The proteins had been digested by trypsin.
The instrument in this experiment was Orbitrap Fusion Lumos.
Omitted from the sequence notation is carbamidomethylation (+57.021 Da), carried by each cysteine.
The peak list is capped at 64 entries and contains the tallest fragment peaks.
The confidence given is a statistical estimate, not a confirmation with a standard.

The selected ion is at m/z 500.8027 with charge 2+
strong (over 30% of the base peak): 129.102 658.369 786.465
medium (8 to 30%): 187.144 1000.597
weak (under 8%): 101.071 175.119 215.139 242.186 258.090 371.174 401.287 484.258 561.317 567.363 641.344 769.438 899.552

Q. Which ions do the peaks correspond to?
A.
- y1, 175.119
- y3, 401.287
- y4, 561.317
- y5, 658.369
- y6, 786.465
- y7, 899.552
- b2, 215.139
- y5-NH3, 641.344
- y6-NH3, 769.438
- a2, 187.144
- parent, 1000.597
- internal LK, 242.186
- internal PC, 258.090
- internal PCL, 371.174
- internal PCLL, 484.258

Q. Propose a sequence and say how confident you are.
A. TLKPCLLR
How sure: high, 99%

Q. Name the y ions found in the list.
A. y1, y3, y4, y5, y6 and y7.

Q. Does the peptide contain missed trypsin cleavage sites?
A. No missed sites.